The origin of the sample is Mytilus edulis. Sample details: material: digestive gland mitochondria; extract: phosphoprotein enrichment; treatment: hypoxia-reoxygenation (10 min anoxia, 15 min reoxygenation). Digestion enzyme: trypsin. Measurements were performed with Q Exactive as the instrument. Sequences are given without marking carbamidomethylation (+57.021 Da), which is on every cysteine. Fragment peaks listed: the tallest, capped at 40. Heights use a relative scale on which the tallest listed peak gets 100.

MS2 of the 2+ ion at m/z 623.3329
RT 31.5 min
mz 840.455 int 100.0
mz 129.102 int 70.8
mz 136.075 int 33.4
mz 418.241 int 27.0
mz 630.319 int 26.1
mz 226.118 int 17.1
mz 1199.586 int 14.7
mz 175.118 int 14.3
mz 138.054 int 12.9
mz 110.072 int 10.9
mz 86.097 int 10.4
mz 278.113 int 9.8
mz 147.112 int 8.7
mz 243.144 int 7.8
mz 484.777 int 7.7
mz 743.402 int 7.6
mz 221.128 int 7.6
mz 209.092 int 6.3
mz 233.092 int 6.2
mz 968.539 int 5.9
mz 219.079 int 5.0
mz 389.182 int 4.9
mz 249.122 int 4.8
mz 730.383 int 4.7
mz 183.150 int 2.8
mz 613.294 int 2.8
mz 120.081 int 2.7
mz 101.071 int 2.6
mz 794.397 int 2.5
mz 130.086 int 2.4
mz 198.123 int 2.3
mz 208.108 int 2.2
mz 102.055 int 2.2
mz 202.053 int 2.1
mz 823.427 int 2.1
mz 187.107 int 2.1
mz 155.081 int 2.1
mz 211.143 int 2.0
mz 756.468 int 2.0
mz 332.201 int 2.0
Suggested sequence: YNKPLPDGSVR
Estimated confidence: secure
Molecular formula: C55H88N16O17 | Mass error: -0.1 ppm | Matched intensity: 57% | Bond coverage: 6 of 10 | Residues whose order the peaks leave open: Y1-N2, P6-D7, G8-V10
Peak assignments: 840.46 [y8] | 136.08 [Y immonium] | 418.24 [y4] | 630.32 [y6] | 175.12 [y1] | 86.10 [L/I immonium] | 278.11 [b2] | 243.14 [internal-NK] | 484.78 [y9++] | 743.40 [y7] | 389.18 [b3-NH3] | 183.15 [internal-PL-CO] | 613.29 [y6-NH3] | 823.43 [y8-NH3] | 187.11 [internal-SV] | 211.14 [internal-PL]